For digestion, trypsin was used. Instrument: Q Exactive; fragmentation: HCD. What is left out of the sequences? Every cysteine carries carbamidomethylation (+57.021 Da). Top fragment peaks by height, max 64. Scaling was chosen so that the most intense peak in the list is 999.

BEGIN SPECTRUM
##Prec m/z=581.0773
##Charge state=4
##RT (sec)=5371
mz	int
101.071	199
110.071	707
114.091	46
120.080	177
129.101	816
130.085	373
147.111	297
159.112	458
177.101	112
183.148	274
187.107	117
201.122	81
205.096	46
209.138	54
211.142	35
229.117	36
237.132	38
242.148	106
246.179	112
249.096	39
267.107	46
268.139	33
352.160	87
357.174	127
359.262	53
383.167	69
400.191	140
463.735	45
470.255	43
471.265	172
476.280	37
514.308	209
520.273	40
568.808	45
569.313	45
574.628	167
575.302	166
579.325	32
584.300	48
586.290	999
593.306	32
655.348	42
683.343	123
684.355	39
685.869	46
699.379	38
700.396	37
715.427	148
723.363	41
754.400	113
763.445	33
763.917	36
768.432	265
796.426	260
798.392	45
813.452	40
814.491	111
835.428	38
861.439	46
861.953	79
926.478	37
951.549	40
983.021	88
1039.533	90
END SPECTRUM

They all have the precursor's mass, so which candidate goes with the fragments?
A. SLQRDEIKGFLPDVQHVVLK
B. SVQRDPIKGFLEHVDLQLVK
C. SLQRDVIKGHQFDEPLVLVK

Answer: B
The b and y ions that match come to 3 for A, 17 for B and 6 for C.

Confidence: confident, 99%
Peak labels: 586.290 is b5+ | 129.101 is y1-H2O+ | 110.071 is immonium H | 159.112 is a2+ | 130.085 is y1-NH3+ | 147.111 is y1+ | 183.148 is int PI-CO | 768.432 is a7+ | 796.426 is b7+ | 101.071 is immonium Q | 120.080 is immonium F | 471.265 is b4+ | 574.628 is b15+++ | 715.427 is y6+ | 400.191 is int QRD | 357.174 is int DLQ | 683.343 is b6+ | 187.107 is b2+ | 754.400 is b13++ | 177.101 is int GF-CO | 246.179 is y2+ | 814.491 is y7+ | 242.148 is int LQ | 352.160 is int HVD | 201.122 is int DL-CO | 209.138 is int HV-CO | 359.262 is y3+ | 267.107 is int EH | 685.869 is b12++ | 205.096 is int GF | 861.439 is b15++ | 470.255 is int DLQL | 655.348 is a6+ | 951.549 is y8+ | 249.096 is int EH-H2O | 699.379 is y12++ | 237.132 is int HV | 476.280 is y8++ | 229.117 is int DL | 211.142 is int PI | 763.445 is y13++